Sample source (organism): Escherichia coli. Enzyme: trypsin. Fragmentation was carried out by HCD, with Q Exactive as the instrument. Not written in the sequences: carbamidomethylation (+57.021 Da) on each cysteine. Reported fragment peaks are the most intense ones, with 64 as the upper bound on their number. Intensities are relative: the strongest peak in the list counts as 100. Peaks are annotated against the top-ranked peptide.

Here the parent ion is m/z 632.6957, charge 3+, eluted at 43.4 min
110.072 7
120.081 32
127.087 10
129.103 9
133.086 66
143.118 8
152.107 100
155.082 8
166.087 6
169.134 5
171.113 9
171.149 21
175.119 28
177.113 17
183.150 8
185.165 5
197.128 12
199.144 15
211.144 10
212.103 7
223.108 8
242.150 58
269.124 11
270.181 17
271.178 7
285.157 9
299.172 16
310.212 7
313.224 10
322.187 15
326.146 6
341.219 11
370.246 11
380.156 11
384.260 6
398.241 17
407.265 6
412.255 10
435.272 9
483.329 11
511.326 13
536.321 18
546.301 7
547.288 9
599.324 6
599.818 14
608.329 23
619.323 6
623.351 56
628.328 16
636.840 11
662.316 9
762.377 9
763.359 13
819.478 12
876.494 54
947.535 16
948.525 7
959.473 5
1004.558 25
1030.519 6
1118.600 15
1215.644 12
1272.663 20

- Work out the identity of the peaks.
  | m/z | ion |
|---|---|
| 175.12 | y1+ |
| 322.19 | y2+ |
| 435.27 | y3+ |
| 536.32 | y4+ |
| 623.35 | y5+ |
| 819.48 | y6+ |
| 876.49 | y7+ |
| 947.54 | y8+ |
| 1004.56 | y9+ |
| 1118.60 | y10+ |
| 1215.64 | y11+ |
| 608.33 | y11++ |
| 1272.66 | y12+ |
| 636.84 | y12++ |
| 242.15 | b3+ |
| 341.22 | b4+ |
| 398.24 | b5+ |
| 511.33 | b6+ |
| 599.32 | y11-H2O++ |
| 599.82 | y11-NH3++ |
| 628.33 | y12-NH3++ |
| 313.22 | a4+ |
| 370.25 | a5+ |
| 483.33 | a6+ |
| 127.09 | internal-GP-CO |
| 143.12 | internal-GI-CO |
| 155.08 | internal-GP |
| 171.11 | internal-GI |
| 212.10 | internal-PN |
| 269.12 | internal-GPN |
| 270.18 | internal-IVG |
| 326.15 | internal-GPNG |
| 120.08 | immonium F |

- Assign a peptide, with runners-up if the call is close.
  GAIVGIIGPNGAGK(+68.03)STLFR
Probability correct: 99%

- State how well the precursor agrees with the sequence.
  +1.3 ppm, based on a calculated m/z of 632.6949.